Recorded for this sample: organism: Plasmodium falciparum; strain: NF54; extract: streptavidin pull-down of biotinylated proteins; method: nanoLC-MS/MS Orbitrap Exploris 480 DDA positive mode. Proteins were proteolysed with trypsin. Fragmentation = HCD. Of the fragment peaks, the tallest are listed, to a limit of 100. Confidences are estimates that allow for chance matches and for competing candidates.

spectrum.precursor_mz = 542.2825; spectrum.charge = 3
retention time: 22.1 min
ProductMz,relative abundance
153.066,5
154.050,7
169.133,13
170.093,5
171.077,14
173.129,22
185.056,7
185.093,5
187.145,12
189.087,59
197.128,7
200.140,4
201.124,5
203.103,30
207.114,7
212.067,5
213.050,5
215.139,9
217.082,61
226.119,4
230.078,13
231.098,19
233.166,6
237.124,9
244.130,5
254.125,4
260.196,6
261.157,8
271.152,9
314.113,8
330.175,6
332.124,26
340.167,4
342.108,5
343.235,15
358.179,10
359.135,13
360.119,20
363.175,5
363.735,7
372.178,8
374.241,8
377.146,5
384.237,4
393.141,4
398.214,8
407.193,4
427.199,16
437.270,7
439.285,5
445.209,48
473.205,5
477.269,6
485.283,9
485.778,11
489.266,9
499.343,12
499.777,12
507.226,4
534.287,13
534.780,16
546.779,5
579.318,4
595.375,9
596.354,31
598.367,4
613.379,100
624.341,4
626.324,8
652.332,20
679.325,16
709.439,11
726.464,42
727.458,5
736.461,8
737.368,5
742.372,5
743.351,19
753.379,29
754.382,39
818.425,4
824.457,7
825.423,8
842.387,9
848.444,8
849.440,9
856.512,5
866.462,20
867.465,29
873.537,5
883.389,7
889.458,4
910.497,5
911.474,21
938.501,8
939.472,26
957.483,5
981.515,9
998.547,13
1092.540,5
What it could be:
- TEATLQNLQDIHNK	99%
Modifications: none; Precursor mass error: +2.5 ppm; Explained intensity: 15%; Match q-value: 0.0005; Measured neutral mass: 1623.826 Da
Peak annotations: 754.38 [y6], 203.10 [a2], 867.47 [y7], 753.38 [y13-H2O++], 231.10 [b2], 981.52 [y8], 261.16 [y2], 398.21 [y3], 626.32 [y5], 1092.54 [y9-NH3], 546.78 [y9-NH3++], 244.13 [y2-NH3]
Likely interfering peptide: SELTYDNLK (2+), giving 217.08 [b2], 260.20 [y2], 374.24 [y3], 489.27 [y4], 652.33 [y5], 866.46 [y7]